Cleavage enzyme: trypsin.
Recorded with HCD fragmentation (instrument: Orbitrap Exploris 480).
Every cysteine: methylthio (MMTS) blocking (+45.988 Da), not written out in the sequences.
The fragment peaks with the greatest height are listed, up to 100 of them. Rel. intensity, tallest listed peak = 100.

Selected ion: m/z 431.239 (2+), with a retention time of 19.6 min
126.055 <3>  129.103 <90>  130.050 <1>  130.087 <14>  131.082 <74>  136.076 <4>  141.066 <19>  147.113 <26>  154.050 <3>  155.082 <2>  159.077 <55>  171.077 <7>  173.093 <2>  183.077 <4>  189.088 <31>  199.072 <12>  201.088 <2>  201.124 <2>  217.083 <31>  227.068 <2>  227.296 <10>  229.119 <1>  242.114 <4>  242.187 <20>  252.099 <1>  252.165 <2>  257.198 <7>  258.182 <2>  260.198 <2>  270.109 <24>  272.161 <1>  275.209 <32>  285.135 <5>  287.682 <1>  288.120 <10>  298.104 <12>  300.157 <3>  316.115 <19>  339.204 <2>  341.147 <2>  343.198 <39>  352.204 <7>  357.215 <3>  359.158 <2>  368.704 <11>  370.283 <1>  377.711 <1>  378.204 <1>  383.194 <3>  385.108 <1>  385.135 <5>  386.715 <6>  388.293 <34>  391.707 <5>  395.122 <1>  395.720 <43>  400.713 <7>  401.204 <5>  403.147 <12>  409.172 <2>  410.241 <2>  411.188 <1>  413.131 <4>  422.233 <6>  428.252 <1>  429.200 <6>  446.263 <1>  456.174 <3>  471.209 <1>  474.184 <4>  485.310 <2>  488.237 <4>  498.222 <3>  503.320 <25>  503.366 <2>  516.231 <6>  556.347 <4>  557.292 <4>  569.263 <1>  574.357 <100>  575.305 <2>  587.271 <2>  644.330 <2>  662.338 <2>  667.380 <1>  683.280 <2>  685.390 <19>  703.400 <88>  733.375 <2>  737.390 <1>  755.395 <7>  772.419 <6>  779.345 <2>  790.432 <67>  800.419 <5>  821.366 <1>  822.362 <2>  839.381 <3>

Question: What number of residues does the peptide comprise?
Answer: Residues: 8.

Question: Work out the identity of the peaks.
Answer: y1 +K at 147.113; y2 +K at 275.209; y3 +L at 388.293; y4 +D at 503.320; y4²⁺ at 252.165; y5 +A at 574.357; y5²⁺ at 287.682; y6 +E at 703.400; y6²⁺ at 352.204; y7 +S at 790.432; y7²⁺ at 395.720; b2 +AS at 159.077; b3 +E at 288.120; b4 +A at 359.158; b5 +D at 474.184; b6 +L at 587.271; y1-H2O at 129.103; y1-NH3 at 130.087; y2-H2O at 257.198; y2-NH3 at 258.182; y3-H2O at 370.283; y4-H2O at 485.310; y5-H2O at 556.347; y6-H2O at 685.390; y6-H2O²⁺ at 343.198; y7-H2O at 772.419; y7-H2O²⁺ at 386.715; b2-H2O at 141.066; b3-H2O at 270.109; b4-H2O at 341.147; b5-H2O at 456.174; b6-H2O at 569.263; a2 at 131.082; p-H2O²⁺ at 422.233; int(EA-CO) at 173.093; int(EA-H2O) at 183.077; int(SE-CO) at 189.088; int(SE-H2O) at 199.072; int(EA) at 201.088; int(DL-CO) at 201.124; int(SE) at 217.083; int(DL) at 229.119; int(LK) at 242.187; int(EAD-H2O) at 298.104; int(ADL) at 300.157; int(EAD) at 316.115; int(DLK) at 357.215; int(SEAD) at 403.147; int(ADLK) at 428.252; int(EADL) at 429.200

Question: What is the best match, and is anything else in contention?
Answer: ASEADLKK (prob. 99%)

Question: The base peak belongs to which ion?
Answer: Identity of m/z 574.357: y5 - the last 5 residues (ADLKK), charge 1+.

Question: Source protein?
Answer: Aminomethyltransferase, mitochondrial (GDCST, O65396), residues 31 to 38 (other genes whose proteins hold it: 1).

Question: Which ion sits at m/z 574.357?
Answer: That's y5 at m/z 574.357, in other words the last 5 residues (ADLKK), charge 1+.